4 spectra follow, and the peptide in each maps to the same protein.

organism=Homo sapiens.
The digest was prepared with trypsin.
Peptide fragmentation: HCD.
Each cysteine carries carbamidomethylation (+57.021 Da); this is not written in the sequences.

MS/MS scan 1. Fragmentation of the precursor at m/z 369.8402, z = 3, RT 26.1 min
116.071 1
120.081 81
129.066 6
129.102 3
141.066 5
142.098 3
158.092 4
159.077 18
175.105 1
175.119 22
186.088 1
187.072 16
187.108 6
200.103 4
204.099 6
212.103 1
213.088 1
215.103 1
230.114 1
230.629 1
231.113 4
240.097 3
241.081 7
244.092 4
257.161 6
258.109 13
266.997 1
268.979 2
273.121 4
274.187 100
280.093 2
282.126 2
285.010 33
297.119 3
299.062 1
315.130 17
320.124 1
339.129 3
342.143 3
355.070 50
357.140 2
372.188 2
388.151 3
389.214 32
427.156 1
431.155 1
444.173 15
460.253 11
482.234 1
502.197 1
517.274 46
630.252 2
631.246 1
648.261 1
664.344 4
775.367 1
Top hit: DAQEFGADVR
How sure: confident
Fragment ions:
m/z 120.081: imm(F)
m/z 129.066: int(GA)
m/z 158.092: y1-NH3
m/z 159.077: a2
m/z 175.119: y1
m/z 187.072: b2
m/z 187.108: int(DV-CO)
m/z 200.103: int(AQ)
m/z 215.103: int(DV)
m/z 230.114: int(QE-CO)
m/z 230.629: y4++
m/z 240.097: int(QE-H2O)
m/z 244.092: int(GAD)
m/z 257.161: y2-NH3
m/z 258.109: int(QE)
m/z 274.187: y2
m/z 297.119: b3-H2O
m/z 315.130: b3
m/z 372.188: y3-NH3
m/z 389.214: y3
m/z 444.173: b4
m/z 460.253: y4
m/z 517.274: y5
m/z 630.252: b6-H2O
m/z 648.261: b6
m/z 664.344: y6
m/z 775.367: y7-H2O

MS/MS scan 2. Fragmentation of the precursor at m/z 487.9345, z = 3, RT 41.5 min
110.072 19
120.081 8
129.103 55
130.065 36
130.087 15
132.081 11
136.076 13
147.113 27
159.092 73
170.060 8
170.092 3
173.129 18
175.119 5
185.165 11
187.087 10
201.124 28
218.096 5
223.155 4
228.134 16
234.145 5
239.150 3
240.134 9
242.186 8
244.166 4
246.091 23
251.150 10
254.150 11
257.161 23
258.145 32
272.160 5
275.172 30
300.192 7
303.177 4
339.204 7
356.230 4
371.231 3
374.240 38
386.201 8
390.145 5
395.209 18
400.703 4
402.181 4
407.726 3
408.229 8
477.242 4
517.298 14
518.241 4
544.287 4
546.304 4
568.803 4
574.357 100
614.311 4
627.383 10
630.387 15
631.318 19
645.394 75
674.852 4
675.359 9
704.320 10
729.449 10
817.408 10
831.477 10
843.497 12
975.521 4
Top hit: IKNMGSWASLVQK
How sure: confident
Fragment ions:
m/z 129.103: y1-H2O
m/z 130.087: y1-NH3
m/z 147.113: y1
m/z 159.092: imm(W)
m/z 173.129: int(SL-CO)
m/z 201.124: int(SL)
m/z 218.096: int(NM-CO)
m/z 228.134: int(VQ)
m/z 242.186: b2
m/z 244.166: y4++
m/z 246.091: int(NM)
m/z 254.150: int(ASL-H2O)
m/z 257.161: y2-H2O
m/z 258.145: y2-NH3
m/z 272.160: int(ASL)
m/z 275.172: y2
m/z 300.192: int(SLV)
m/z 339.204: b3-NH3
m/z 356.230: b3
m/z 371.231: int(ASLV)
m/z 374.240: y3
m/z 390.145: int(NMGS)
m/z 402.181: int(GSWA)
m/z 407.726: y7-NH3++
m/z 544.287: b5
m/z 574.357: y5
m/z 627.383: y6-H2O
m/z 631.318: b6
m/z 645.394: y6
m/z 674.852: y12++
m/z 817.408: b7
m/z 831.477: y7
m/z 975.521: y9

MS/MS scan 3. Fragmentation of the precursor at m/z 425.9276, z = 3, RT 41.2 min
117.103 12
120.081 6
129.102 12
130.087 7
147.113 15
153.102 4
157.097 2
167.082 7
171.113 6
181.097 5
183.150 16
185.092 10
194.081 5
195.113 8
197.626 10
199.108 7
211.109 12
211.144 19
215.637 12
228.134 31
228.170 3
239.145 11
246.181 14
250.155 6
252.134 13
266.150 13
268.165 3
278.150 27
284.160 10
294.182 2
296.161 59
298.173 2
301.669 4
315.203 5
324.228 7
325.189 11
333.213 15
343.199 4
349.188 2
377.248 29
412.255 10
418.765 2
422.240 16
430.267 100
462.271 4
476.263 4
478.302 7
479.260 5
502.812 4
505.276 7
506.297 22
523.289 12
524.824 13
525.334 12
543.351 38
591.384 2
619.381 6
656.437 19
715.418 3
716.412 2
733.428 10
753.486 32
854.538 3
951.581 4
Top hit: VQPPTPLLPSVK
How sure: confident
Fragment ions:
m/z 129.102: y1-H2O
m/z 130.087: y1-NH3
m/z 147.113: y1
m/z 157.097: int(PS-CO)
m/z 167.082: int(PS-H2O)
m/z 171.113: int(PT-CO)
m/z 181.097: int(PT-H2O)
m/z 183.150: int(PL-CO)
m/z 185.092: int(PS)
m/z 195.113: int(PP)
m/z 199.108: int(PT)
m/z 211.109: b2-NH3
m/z 211.144: int(PL)
m/z 215.637: y4++
m/z 228.134: b2
m/z 228.170: y2-H2O
m/z 246.181: y2
m/z 266.150: int(PSV-H2O)
m/z 278.150: int(PPT-H2O)
m/z 284.160: int(PSV)
m/z 296.161: int(PPT)
m/z 315.203: y3-H2O
m/z 324.228: int(PLL)
m/z 325.189: b3
m/z 333.213: y3
m/z 377.248: y7++
m/z 412.255: y4-H2O
m/z 418.765: y8-H2O++
m/z 422.240: b4
m/z 430.267: y4
m/z 505.276: b5-H2O
m/z 506.297: int(PPTPL)
m/z 523.289: b5
m/z 524.824: y10++
m/z 543.351: y5
m/z 619.381: int(PPTPLL)
m/z 656.437: y6
m/z 715.418: b7-H2O
m/z 733.428: b7
m/z 753.486: y7
m/z 854.538: y8
m/z 951.581: y9

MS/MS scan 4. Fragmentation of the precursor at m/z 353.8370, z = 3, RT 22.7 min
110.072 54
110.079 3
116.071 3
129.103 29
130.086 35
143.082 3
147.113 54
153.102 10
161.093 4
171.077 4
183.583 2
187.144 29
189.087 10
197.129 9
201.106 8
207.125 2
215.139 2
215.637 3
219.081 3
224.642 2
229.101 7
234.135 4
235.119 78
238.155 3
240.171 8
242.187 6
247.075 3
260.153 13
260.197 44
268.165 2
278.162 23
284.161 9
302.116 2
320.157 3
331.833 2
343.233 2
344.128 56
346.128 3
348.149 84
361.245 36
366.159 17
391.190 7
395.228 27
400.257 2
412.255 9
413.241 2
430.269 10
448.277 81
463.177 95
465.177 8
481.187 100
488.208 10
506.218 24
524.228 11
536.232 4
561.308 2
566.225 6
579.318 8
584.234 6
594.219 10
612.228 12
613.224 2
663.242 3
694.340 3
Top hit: HPMDMSTIK
How sure: confident
Fragment ions:
m/z 110.072: imm(H)
m/z 129.103: y1-H2O
m/z 130.086: y1-NH3
m/z 147.113: y1
m/z 161.093: int(ST-CO)
m/z 171.077: int(ST-H2O)
m/z 183.583: b3++
m/z 187.144: int(TI-CO)
m/z 189.087: int(ST)
m/z 197.129: int(TI-H2O)
m/z 201.106: int(PM-CO)
m/z 207.125: a2
m/z 215.139: int(TI)
m/z 215.637: y4-H2O++
m/z 219.081: int(MS)
m/z 224.642: y4++
m/z 229.101: int(PM)
m/z 235.119: b2
m/z 242.187: y2-H2O
m/z 247.075: int(MD)
m/z 260.197: y2
m/z 343.233: y3-H2O
m/z 344.128: int(PMD)
m/z 348.149: b3-H2O
m/z 361.245: y3
m/z 366.159: b3
m/z 430.269: y4-H2O
m/z 448.277: y4
m/z 463.177: b4-H2O
m/z 481.187: b4
m/z 561.308: y5-H2O
m/z 579.318: y5
m/z 584.234: a5
m/z 594.219: b5-H2O
m/z 612.228: b5
m/z 694.340: y6

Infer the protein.
Bromodomain-containing protein 4 (BRD4, O60885).

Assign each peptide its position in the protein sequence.
HPMDMSTIK (396-404), DAQEFGADVR (414-423), VQPPTPLLPSVK (938-949), IKNMGSWASLVQK (1196-1208).

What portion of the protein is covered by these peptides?
44 of 1362 residues (3%).